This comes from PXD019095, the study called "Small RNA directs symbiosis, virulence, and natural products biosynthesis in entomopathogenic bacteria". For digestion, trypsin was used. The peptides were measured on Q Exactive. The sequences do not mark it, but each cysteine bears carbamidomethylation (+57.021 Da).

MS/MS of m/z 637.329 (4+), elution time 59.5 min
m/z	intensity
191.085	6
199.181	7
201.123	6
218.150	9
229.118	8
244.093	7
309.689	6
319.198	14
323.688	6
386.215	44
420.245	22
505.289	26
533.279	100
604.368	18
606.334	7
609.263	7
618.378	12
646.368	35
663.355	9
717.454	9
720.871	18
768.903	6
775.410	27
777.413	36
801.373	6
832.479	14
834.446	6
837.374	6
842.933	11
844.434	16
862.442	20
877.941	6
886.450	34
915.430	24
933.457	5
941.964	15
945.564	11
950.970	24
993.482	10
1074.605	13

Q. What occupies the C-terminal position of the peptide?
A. Lysine [K].

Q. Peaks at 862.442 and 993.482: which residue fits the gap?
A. Observed difference: 131.040. Matching residue: methionine (M). Residue mass: 131.040.

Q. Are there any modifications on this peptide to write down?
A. No.

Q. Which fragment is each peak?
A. 218.150 [y2 +AK] | 319.198 [y3 +T] | 420.245 [y4 +T] | 604.368 [y6 +AL] | 717.454 [y7 +L] | 832.479 [y8 +D] | 945.564 [y9 +I] | 1074.605 [y10 +E] | 606.334 [y11^2 +H] | 663.355 [y12^2 +N] | 720.871 [y13^2 +D] | 777.413 [y14^2 +L] | 842.933 [y15^2 +M] | 886.450 [y16^2 +S] | 950.970 [y17^2 +E] | 386.215 [b3 +RTQ] | 533.279 [b4 +F] | 646.368 [b5 +I] | 323.688 [b5^2] | 775.410 [b6 +E] | 862.442 [b7 +S] | 993.482 [b8 +M] | 801.373 [b13^2] | 915.430 [b15^2 +ID] | 201.123 [y2-17] | 768.903 [y14-17^2] | 877.941 [y16-17^2] | 941.964 [y17-18^2] | 844.434 [b7-18] | 505.289 [a4] | 618.378 [a5] | 834.446 [a7] | 229.118 [internal-LD]

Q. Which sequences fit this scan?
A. {"RTQFIESMLDNHEIDLALTTAK": "99%"}